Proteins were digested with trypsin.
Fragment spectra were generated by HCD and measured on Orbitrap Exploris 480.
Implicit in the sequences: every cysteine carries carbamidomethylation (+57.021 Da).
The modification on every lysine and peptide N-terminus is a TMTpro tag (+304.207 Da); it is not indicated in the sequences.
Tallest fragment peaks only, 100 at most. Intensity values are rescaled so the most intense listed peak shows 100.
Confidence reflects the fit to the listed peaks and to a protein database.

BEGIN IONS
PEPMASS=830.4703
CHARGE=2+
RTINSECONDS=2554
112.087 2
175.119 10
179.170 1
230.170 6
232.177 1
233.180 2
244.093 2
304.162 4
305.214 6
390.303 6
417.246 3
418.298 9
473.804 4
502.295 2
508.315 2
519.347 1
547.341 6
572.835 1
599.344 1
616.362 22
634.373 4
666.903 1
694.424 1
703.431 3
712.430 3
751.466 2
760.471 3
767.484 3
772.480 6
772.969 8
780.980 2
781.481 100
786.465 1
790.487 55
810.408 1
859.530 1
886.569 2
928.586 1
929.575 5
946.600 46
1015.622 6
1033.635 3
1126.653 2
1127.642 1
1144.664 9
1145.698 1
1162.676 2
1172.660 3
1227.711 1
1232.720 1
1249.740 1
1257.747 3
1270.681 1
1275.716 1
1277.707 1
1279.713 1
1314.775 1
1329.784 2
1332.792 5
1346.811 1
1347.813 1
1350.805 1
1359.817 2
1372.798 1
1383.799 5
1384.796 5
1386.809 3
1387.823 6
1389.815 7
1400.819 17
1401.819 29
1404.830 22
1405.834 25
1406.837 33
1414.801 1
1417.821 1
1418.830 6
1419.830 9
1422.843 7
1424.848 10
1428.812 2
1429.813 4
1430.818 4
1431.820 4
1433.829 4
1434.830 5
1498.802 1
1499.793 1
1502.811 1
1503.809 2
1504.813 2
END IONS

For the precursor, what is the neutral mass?
In daltons, 1658.926, from (m/z − 1.00728) × 2.

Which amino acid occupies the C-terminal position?
Arginine, symbol R.

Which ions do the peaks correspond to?
175.12 y1 +R, 304.16 y2 +E, 417.25 y3 +L, 946.60 y5 +PK, 473.80 y5^2, 418.30 b1 +I, 547.34 b2 +E, 928.59 y5-H2O, 929.58 y5-NH3, 1015.62 y6-H3PO4, 508.32 y6-H3PO4^2, 1144.66 y7-H3PO4, 572.84 y7-H3PO4^2, 616.36 b3-H3PO4, 694.42 b7-H3PO4^2, 390.30 a1, 519.35 a2, 781.48 parent-H3PO4^2, 112.09 imm(R-NH3), 305.21 tag ion

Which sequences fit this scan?
IES[Phospho]PKLER
Certainty: 0.99
Next best: none in contention

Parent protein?
Heat shock protein 105 kDa (HSPH1, Q92598), residues 807 to 814.

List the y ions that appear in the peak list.
y1, y2, y3 and y5.